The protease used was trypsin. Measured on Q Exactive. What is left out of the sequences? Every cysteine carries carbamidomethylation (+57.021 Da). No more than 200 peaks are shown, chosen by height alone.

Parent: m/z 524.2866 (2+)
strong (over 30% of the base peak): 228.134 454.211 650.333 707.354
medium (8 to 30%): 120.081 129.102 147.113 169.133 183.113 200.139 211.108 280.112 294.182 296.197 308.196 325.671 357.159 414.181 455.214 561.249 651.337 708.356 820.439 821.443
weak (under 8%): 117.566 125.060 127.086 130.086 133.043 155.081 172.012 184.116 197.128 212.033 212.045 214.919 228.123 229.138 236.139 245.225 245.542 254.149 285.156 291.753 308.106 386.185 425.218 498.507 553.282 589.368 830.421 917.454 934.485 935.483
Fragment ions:
ion	m/z
b2	228.13
y6	707.35
y3	454.21
y5	650.33
a2	200.14
y7	820.44
b2-NH3	211.11
y6 isotope	708.36
int(PVC)	357.16
int(PV-CO)	169.13
y1-H2O	129.10
y1	147.11
y7 isotope	821.44
y3 isotope	455.21
y2	294.18
int(CF-CO)	280.11
y5 isotope	651.34
imm F	120.08
y5^2+	325.67
int(GPVC)	414.18
int(GP)	155.08
b2 isotope	229.14
y8	934.49
int(GPV)	254.15
y4	553.28
int(CF)	308.11
int(PV)	197.13
imm C(cam)	133.04
y8-NH3	917.45
y8 isotope	935.48
y1-NH3	130.09
int(NIG)	285.16
int(GP-CO)	127.09
ID: LNIGPVCFK
Match confidence: 0.99
Molecular formula: C48H78N12O12S; Calculated monoisotopic mass: 1046.5583 Da; Precursor mass error: +0.3 ppm; Matched intensity: 81%; Cleavages seen: 8 of 8; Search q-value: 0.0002; Precursor neutral mass: 1046.559 Da; Order not fixed by the main ion series: none